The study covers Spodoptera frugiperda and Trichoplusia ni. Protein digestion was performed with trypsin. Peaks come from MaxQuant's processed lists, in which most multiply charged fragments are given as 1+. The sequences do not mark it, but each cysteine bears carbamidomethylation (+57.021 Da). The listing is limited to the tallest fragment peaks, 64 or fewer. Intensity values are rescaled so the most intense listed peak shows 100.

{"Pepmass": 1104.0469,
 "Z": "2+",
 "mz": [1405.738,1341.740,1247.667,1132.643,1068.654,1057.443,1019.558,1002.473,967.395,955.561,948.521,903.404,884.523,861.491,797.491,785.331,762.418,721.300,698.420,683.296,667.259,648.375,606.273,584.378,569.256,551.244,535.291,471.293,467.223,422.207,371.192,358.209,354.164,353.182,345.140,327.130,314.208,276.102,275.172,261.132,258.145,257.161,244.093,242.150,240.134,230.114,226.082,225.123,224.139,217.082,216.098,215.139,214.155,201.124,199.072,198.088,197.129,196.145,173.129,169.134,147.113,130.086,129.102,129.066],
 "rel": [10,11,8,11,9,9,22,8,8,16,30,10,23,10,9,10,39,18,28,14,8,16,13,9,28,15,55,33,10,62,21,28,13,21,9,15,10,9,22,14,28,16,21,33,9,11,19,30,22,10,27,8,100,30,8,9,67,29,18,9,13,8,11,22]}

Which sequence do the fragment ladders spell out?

In neutral form, the 2+ precursor at m/z 1104.0469 has a mass of 2206.079 Da.

y series, read from the C-terminus, starting from water plus a proton (19.018):
y1 147.113: +128.095 = K
y2 275.172: +128.059 = Q
y3 422.207: +147.035 = M(+15.99)
y4 535.291: +113.084 = L/I
y5 648.375: +113.084 = L/I
y6 762.418: +114.043 = N
y7 861.491: +99.073 = V
y8 948.521: +87.030 = S
y9 1019.558: +71.037 = A
y10 1132.643: +113.085 = L/I
y11 1247.667: +115.024 = D
y13 1405.738: +158.071 = a gap, perhaps A + S, or G + T
Between the last y ion and the whole peptide (MH+): 801.35 = a stretch of undetermined residues

The b ions, taken from the N-terminus, build up from a proton (1.007):
b2 242.150: +241.143 = a gap, perhaps L/I + Q
b3 371.192: +129.042 = E

Joining the ladders at b 371.192 and y 1405.738: 431.16 = a stretch of undetermined residues

These singly charged ions give only part of the sequence: [241.143 Da]E[431.16 Da][158.071 Da]DLASVNLLM(+15.99)QK. Mass does not tell L from I, so L stands for either.

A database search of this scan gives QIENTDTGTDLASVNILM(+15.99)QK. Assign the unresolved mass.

- QI: calculated 241.143, observed 241.143
- NTDT: calculated 431.165, observed 431.16
- GT: calculated 158.069, observed 158.071
The peptide's calculated mass is 2206.079 Da.

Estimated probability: 99%
Peak annotations: 147.113 (y1), 275.172 (y2), 422.207 (y3), 535.291 (y4), 648.375 (y5), 762.418 (y6), 861.491 (y7), 948.521 (y8), 1019.558 (y9), 1132.643 (y10), 1247.667 (y11), 1405.738 (y13), 242.150 (b2), 371.192 (b3), 129.102 (y1-H2O), 130.086 (y1-NH3), 257.161 (y2-H2O), 258.145 (y2-NH3), 358.209 (y3-CH4SO), 471.293 (y4-CH4SO), 584.378 (y5-CH4SO), 698.420 (y6-CH4SO), 797.491 (y7-CH4SO), 884.523 (y8-CH4SO), 955.561 (y9-CH4SO), 1341.740 (y13-CH4SO), 224.139 (b2-H2O), 225.123 (b2-NH3), 353.182 (b3-H2O), 354.164 (b3-NH3), 467.223 (b4-H2O), 569.256 (b5-NH3), 683.296 (b6-H2O), 785.331 (b7-NH3), 1057.443 (b10-H2O), 214.155 (a2), 198.088 (internal NT-H2O), 199.072 (internal TD-H2O), 216.098 (internal NT), 217.082 (internal TD), 226.082 (internal EN-H2O), 244.093 (internal EN), 276.102 (internal M(+15.99)Q), 327.130 (internal ENT-H2O), 345.140 (internal ENT)